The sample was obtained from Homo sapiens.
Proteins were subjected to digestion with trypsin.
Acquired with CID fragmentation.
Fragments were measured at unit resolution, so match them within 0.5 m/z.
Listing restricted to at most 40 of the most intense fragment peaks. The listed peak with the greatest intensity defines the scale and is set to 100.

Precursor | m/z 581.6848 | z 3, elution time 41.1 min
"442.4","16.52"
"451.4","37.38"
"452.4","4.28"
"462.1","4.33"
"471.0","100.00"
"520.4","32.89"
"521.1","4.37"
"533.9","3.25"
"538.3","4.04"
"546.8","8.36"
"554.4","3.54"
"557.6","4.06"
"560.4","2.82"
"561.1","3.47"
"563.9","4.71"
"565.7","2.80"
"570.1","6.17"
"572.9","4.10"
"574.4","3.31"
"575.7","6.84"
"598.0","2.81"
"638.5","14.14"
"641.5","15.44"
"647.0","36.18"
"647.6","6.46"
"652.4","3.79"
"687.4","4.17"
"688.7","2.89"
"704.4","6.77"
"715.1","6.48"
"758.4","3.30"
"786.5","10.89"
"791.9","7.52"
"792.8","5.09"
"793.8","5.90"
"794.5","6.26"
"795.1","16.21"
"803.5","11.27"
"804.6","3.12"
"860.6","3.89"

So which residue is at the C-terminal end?
K, that is, lysine.

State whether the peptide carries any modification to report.
Reportable modification: yes; a TMTpro tag on K9 and a TMTpro tag on K10.

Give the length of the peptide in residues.
10 residues.

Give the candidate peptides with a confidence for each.
1. ANEFLEVGK[TMTpro]K[TMTpro] (0.99)

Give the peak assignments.
- 442.4: y2++
- 451.4: y1
- 452.4: y1 13C
- 471.0: y3++
- 520.4: y8+++ or y4++
- 641.5: y6++
- 647.0: b9++
- 704.4: b6
- 715.1: y7++
- 786.5: b7-NH3
- 803.5: b7
- 804.6: b7 13C
- 860.6: b8